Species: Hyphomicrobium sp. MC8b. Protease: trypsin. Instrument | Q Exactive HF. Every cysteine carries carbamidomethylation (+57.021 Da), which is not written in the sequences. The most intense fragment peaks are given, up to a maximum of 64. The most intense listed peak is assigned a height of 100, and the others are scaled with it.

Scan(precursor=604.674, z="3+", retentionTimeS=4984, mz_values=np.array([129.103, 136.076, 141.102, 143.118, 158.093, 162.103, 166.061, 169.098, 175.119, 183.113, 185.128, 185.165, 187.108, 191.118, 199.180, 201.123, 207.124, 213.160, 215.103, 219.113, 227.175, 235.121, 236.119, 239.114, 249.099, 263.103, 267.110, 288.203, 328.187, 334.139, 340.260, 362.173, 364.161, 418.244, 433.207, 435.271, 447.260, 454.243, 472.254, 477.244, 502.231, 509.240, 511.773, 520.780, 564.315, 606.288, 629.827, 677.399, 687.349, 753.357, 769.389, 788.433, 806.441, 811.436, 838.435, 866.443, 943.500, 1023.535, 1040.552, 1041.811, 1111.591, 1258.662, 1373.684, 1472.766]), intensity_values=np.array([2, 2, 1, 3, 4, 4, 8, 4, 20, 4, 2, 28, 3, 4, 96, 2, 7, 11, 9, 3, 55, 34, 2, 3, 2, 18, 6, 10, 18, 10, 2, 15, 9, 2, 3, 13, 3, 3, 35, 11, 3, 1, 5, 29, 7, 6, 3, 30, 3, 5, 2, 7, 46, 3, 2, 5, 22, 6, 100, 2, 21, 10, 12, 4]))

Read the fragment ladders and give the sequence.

Precursor m/z = 604.674, charge = 3+, neutral mass = 1811.000 Da.

y series read C-terminus first; origin at water plus a proton (19.018):
y1 175.119: +156.101 = R
y2 288.203: +113.084 = L/I
y3 435.271: +147.068 = F
y4 564.315: +129.044 = E
y5 677.399: +113.084 = L/I
y6 806.441: +129.042 = E
y7 943.500: +137.059 = H
y8 1040.552: +97.052 = P
y9 1111.591: +71.039 = A
y10 1258.662: +147.071 = F
y11 1373.684: +115.022 = D
y12 1472.766: +99.082 = V
Last y -> MH+ (whole peptide): 339.24 = an unresolved gap

The b-ion series, read from the N-terminus, with a start of 1.007 (one proton):
b2 227.175: +226.168 = possibly L/I + L/I
b3 340.260: +113.085 = L/I

Partial sequence: {226.168}LVDFAPHELEFLR. L is written for L/I.

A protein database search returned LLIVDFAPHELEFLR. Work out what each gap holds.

LL accounts for the 226.168 gap (calc. 226.168).
Whole peptide: calculated 1810.998 Da, measured 1811.000.

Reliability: firm, 99%
What each peak is: int. AP-CO 141.102, y1-NH3 158.093, int. AP 169.098, y1 175.119, int. IV-CO 185.165, int. VD-CO 187.108, int. FA-CO 191.118, a2 199.180, int. PH-CO 207.124, int. IV 213.160, int. VD 215.103, int. FA 219.113, b2 227.175, int. PH 235.121, int. HE-CO 239.114, int. HE-H2O 249.099, int. DF 263.103, int. HE 267.110, y2 288.203, int. IVD 328.187, int. DFA 334.139, b3 340.260, int. VDF 362.173, int. PHE 364.161, y3-NH3 418.244, int. VDFA 433.207, y3 435.271, y7^2 472.254, int. PHEL 477.244, y8-H2O^2 511.773, y8^2 520.780, y4 564.315, int. PHELE 606.288, y10^2 629.827, y5 677.399, y11^2 687.349, int. PHELEF 753.357, y6-H2O 788.433, y6 806.441, y7 943.500, y8-NH3 1023.535, y8 1040.552, y9 1111.591, y10 1258.662, y11 1373.684, y12 1472.766